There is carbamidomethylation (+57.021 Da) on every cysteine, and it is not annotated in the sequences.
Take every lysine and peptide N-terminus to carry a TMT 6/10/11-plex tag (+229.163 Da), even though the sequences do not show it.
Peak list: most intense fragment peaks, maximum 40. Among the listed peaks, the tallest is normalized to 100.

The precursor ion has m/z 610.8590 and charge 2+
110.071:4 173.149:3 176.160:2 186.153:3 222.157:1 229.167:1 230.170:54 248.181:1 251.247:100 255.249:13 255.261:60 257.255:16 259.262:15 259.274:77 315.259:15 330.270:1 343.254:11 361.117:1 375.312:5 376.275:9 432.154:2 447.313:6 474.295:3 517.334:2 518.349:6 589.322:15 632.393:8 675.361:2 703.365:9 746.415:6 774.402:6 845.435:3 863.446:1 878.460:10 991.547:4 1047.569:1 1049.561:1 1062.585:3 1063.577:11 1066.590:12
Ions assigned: y1 +K (376.275), y2 +A (447.313), y3 +A (518.349), y4 +N (632.393), y6 +MD (878.460), b1 +I (343.254), b2 +M (474.295), b3 +D (589.322), b4 +N (703.365), b5 +A (774.402), b6 +A (845.435), a1 (315.259), int(MDN) (361.117), int(MDNA) (432.154), cleaved tag (230.170)
Call: IMDNAAK, 0.99
Mods: only the fixed ones
Bond coverage: 6 of 6
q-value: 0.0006
Protein's organism: Mytilus galloprovincialis
Observed mass: 1219.703 Da
Stretches of unproven order: none

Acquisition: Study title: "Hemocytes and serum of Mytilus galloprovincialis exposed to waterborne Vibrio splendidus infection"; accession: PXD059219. Sample organism: Mytilus galloprovincialis. Hemolymph pools centrifuged into hemocytes and serum; urea/thiourea/CHAPS lysis, acetone precipitation, TCEP/IAA, trypsin digestion; TMT-10plex labelling (5 control, 5 infected), high-pH reversed-phase fractionation into 8 fractions; nanoLC-MS/MS on LTQ-Orbitrap Elite. Conditions of this sample: run type: fraction series; material: hemocytes; tmt mix: 5 control and 5 Vibrio splendidus infected pools; fraction: high pH fraction 5. Digestion enzyme: trypsin. Acquisition instrument: LTQ Orbitrap Elite.